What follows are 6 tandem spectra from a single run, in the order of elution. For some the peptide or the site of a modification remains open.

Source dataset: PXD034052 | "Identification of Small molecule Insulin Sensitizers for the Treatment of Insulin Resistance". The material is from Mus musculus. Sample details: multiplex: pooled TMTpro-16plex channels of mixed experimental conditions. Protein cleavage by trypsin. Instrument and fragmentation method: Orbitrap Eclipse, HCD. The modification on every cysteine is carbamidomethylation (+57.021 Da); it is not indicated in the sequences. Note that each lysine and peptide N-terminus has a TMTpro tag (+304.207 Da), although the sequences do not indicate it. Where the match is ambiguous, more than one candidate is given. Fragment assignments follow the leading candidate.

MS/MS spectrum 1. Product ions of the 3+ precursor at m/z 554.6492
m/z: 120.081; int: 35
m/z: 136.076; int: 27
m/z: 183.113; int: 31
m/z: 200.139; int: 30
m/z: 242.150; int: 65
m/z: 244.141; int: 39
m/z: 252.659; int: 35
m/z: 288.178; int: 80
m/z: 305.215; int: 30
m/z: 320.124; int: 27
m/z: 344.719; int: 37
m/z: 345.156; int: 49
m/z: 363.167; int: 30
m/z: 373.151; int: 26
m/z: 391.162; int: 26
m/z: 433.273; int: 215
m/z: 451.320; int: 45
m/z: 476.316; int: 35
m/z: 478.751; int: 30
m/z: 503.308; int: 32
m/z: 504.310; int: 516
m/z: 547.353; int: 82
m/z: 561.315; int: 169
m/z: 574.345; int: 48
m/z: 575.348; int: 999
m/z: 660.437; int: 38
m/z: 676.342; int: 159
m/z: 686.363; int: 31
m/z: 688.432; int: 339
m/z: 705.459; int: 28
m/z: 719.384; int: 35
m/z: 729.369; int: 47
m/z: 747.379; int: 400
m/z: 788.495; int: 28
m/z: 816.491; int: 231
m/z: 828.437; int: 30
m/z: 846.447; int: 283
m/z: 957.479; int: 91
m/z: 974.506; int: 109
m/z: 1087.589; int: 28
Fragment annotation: 244.14 y2 | 561.32 y5 | 676.34 y6 | 747.38 y7 | 846.45 y8 | 974.51 y9 | 1087.59 y10 | 433.27 b1 | 504.31 b2 | 575.35 b3 | 688.43 b4 | 816.49 b5 | 729.37 y7-H2O | 828.44 y8-H2O | 957.48 y9-NH3 | 478.75 y9-H2O^2+ | 476.32 a2 | 547.35 a3 | 660.44 a4 | 788.50 a5 | 183.11 int. IS(-h2o) | 242.15 int. LQ | 320.12 int. DGF | 391.16 int. ADGF | 120.08 imm F | 305.22 cleaved tag
Call: QAALQVADGFIS(-h2o)R [fairly high, 85%] / anything else [very low, 15%]

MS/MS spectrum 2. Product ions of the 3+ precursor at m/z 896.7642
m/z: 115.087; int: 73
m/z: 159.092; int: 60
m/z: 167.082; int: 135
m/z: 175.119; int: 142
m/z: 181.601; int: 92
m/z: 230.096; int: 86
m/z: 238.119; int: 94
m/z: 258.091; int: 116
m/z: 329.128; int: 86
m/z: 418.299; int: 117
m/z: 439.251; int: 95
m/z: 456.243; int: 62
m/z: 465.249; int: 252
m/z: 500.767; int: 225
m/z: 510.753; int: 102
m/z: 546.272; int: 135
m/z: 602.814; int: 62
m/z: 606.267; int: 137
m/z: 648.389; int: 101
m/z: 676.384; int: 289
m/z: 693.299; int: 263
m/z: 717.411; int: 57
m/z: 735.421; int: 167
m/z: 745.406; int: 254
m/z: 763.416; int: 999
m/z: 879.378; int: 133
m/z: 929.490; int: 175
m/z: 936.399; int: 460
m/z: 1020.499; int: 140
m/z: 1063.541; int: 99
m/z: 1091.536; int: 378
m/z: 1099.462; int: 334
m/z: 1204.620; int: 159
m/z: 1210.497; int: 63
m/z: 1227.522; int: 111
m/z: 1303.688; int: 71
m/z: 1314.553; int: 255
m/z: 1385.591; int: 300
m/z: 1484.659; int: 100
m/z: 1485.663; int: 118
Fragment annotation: 175.12 y1 | 606.27 y5 | 693.30 y6 | 879.38 y7 | 936.40 y8 | 1099.46 y9 | 1227.52 y10 | 1314.55 y11 | 1385.59 y12 | 1484.66 y13 | 418.30 b1 | 648.39 b3 | 763.42 b4 | 1020.50 b6 | 1091.54 b7 | 1204.62 b8 | 1303.69 b9 | 1210.50 y10-NH3 | 745.41 b4-H2O | 735.42 a4 | 1063.54 a7 | 230.10 int. PC-CO | 258.09 int. PC | 329.13 int. PCA | 159.09 imm W | 1485.66 y13 isotope
Call: LTES(fo)PCALVASQYGWSGNMER [low, 55%] / LT(fo)ESPCALVASQYGWSGNMER [very low, 35%]

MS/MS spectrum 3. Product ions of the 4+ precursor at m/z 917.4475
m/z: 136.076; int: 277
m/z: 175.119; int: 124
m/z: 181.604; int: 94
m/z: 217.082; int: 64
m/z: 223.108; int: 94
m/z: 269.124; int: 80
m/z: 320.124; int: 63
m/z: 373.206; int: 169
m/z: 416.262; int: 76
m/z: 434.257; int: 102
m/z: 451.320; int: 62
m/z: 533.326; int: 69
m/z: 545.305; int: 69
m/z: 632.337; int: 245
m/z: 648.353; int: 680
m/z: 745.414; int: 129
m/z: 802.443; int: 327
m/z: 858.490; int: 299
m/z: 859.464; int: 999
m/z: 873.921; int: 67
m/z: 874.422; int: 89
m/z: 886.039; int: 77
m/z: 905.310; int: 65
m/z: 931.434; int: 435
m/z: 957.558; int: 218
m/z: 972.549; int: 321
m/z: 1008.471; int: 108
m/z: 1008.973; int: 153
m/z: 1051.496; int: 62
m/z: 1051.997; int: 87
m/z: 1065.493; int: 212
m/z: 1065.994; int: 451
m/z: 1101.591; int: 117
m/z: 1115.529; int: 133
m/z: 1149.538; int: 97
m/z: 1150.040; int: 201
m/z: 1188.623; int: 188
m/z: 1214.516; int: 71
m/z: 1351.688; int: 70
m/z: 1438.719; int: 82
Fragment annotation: 175.12 y1 | 416.26 y3 | 545.31 y4 | 632.34 y5 | 802.44 y7 | 859.46 y8 | 972.55 y9 | 1101.59 y10 | 1188.62 y11 | 1351.69 y12 | 1438.72 y13 | 434.26 b1 | 533.33 b2 | 648.35 b3 | 858.49 b5 | 957.56 b6 | 873.92 b12^2+ | 931.43 b13^2+ | 1008.47 b15^2+ | 1065.49 b16^2+ | 1149.54 b18-H2O^2+ | 1150.04 b18-NH3^2+ | 217.08 int. SE | 269.12 int. PGN | 136.08 imm Y | 874.42 b12^2+ isotope | 1008.97 b15^2+ isotope | 1065.99 b16^2+ isotope
Call: EVDPLVYNMS(fo)HEDPGNVSYSEIGGLSEQIR [medium, 80%] / anything else [very low, 20%]

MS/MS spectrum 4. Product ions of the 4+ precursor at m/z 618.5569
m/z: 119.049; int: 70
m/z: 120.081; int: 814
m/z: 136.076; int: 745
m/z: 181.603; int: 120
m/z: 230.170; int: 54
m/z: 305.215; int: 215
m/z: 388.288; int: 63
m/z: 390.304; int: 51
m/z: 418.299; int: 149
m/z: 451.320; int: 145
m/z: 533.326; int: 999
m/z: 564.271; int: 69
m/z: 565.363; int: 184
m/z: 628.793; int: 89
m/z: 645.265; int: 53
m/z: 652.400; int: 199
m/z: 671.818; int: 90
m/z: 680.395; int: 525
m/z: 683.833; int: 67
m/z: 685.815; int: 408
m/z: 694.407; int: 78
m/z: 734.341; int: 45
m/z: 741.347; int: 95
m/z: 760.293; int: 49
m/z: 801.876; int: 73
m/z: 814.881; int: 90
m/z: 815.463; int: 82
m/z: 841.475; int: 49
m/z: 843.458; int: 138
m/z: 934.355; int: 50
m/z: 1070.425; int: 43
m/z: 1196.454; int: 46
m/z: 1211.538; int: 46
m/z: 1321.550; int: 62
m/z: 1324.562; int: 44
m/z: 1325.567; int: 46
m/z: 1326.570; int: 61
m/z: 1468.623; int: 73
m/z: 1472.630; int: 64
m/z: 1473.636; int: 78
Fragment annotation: 451.32 y1 | 565.36 y2 | 694.41 y3 | 841.48 y4 | 683.83 y8^2+ | 741.35 y9^2+ | 814.88 y10^2+ | 418.30 b1 | 533.33 b2 | 680.40 b3 | 843.46 b4 | 390.30 a1 | 652.40 a3 | 815.46 a4 | 120.08 imm F | 136.08 imm Y | 305.22 cleaved tag
Call: IDFYFDENPYFENK + a sodium ion in place of a proton (+21.982 Da) (site open) [fairly high, 90%]

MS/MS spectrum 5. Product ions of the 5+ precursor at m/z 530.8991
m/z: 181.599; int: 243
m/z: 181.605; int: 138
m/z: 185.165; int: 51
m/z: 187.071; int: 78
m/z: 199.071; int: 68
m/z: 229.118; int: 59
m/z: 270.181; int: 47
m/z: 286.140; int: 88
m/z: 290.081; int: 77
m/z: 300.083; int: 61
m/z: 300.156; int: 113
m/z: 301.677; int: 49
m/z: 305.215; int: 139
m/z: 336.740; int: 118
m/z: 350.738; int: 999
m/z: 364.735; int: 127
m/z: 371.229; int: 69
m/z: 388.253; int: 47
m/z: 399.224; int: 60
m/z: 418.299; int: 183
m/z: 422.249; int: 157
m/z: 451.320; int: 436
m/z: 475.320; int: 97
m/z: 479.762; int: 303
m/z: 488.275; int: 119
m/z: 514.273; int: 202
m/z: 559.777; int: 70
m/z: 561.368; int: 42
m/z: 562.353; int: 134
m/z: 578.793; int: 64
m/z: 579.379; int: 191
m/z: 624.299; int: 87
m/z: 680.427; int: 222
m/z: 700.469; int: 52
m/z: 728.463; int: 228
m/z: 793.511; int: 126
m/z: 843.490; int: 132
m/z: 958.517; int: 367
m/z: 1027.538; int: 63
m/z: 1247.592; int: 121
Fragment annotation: 451.32 y1 | 579.38 y2 | 680.43 y3 | 793.51 y4 | 418.30 b1 | 475.32 b2 | 728.46 b5 | 843.49 b6 | 958.52 b7 | 1247.59 b9 | 561.37 y2-H2O | 562.35 y2-NH3 | 388.25 y4-H2O^2+ | 700.47 a5 | 270.18 int. GLV | 286.14 int. VEG | 300.16 int. EGL | 399.22 int. LVEG | 305.22 cleaved tag
Call: LGGT(-h2o)IDDCELVEGLVLTQK [medium, 80%] / LGGTID(-h2o)DCELVEGLVLTQK [very low, 5%] / anything else [very low, 15%]

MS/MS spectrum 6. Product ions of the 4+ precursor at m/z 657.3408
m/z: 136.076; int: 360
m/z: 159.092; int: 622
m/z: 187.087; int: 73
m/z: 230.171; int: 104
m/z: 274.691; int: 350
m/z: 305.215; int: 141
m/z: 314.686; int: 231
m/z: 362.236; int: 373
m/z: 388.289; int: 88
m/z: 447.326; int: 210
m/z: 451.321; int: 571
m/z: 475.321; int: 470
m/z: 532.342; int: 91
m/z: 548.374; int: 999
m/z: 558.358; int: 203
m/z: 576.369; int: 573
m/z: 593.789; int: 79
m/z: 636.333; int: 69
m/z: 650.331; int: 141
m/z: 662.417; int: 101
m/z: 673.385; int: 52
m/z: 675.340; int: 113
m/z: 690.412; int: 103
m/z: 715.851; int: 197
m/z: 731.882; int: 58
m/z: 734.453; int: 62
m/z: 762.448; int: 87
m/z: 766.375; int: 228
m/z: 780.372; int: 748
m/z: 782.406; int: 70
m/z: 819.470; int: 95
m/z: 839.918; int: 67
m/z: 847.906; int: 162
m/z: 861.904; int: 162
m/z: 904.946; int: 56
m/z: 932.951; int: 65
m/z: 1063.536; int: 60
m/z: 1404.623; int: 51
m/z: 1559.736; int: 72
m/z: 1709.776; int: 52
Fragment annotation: 451.32 y1 | 548.37 y2 | 274.69 y2^2+ | 662.42 y3 | 675.34 y8^2+ | 731.88 y9^2+ | 782.41 y10^2+ | 839.92 y11^2+ | 932.95 y13^2+ | 362.24 b1 | 475.32 b2 | 576.37 b3 | 762.45 b4 | 819.47 b5 | 1063.54 b7 | 1559.74 b11 | 558.36 b3-H2O | 447.33 a2 | 734.45 a4 | 136.08 imm Y | 159.09 imm W | 305.22 cleaved tag
Call: GITWGEDTLMEYLENPK, carrying a sodium ion in place of a proton (+21.982 Da) at an undetermined site [fairly high, 90%]